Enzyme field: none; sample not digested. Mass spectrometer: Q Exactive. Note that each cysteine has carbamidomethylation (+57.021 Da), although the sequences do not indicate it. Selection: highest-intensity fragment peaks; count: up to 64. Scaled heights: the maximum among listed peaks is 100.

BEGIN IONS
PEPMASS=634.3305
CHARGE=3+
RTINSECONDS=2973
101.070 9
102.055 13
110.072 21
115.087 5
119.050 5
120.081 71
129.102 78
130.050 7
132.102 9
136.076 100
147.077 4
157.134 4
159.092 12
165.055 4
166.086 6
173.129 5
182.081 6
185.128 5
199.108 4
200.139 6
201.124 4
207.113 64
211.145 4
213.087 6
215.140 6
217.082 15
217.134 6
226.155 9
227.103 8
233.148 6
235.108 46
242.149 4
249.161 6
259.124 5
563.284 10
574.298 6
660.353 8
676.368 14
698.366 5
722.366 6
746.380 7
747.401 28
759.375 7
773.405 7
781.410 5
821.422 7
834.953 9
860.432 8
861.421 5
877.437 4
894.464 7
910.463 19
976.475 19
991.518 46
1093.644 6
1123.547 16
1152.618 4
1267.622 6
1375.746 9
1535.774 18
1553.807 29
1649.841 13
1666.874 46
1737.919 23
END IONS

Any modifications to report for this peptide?
No modification to report.

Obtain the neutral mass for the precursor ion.
The calculation (m/z − 1.00728) × 3 returns 1899.970 Da.

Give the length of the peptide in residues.
Length: 17 residues.

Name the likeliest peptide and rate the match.
1. YALSAKFEPFSNKGQTL (0.99)

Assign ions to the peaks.
101.070 imm(Q), 102.055 imm(E), 120.081 imm(F), 132.102 y1, 136.076 imm(Y), 157.134 int AL-28, 173.129 int LS-28, 185.128 int AL, 199.108 int EP-28, 200.139 int AK, 201.124 int LS, 207.113 a2, 215.140 y2-18, 227.103 int EP, 233.148 y2, 235.108 b2, 574.298 int PFSNK, 698.366 y12(2+), 747.401 y7, 781.410 b7, 877.437 y8-17, 894.464 y8, 910.463 b8, 991.518 y9, 1267.622 y11, 1535.774 y14-18, 1553.807 y14, 1649.841 y15-17, 1666.874 y15, 1737.919 y16

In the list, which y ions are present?
y1, y2, y7, y8, y9, y11, y12, y14, y15 and y16.